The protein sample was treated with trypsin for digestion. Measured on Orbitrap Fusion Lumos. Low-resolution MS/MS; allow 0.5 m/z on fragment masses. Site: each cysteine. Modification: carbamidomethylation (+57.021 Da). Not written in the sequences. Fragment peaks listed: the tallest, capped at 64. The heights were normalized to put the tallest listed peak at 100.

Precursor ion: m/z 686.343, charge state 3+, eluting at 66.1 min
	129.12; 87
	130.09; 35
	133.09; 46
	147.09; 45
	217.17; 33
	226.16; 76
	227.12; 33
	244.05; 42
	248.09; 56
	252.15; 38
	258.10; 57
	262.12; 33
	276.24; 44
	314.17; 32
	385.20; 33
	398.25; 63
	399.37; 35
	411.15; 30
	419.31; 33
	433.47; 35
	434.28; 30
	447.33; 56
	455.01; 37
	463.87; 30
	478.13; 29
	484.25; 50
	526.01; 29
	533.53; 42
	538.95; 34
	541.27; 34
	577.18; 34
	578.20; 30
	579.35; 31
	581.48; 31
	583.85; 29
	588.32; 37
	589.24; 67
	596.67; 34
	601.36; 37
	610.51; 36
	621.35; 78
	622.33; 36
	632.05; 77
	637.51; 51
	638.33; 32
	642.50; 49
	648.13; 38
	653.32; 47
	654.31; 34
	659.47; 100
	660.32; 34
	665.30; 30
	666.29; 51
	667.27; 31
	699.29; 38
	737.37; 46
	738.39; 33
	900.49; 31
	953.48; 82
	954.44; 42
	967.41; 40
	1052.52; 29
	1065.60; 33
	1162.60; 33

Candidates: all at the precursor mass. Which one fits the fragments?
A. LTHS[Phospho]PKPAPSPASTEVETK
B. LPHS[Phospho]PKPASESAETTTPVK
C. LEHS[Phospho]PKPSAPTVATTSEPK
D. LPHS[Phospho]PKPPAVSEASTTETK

Choice D (LPHS[Phospho]PKPPAVSEASTTETK).

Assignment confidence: confident, 99%
Peak annotations: y(1) (147.09) | y(2) (248.09) | y(4) (478.13) | y(5) (579.35) | y(6) (666.29) | y(7) (737.37) | y(9) (953.48) | y(10) (1052.52) | y(13)++ (659.47) | y(1)-H2O (129.12) | y(17)-H3PO4+++ (583.85) | b(4)++ or b(5)-H3PO4++ (258.10) | p-H3PO4+++ (653.32) | y(9) iso1 (954.44)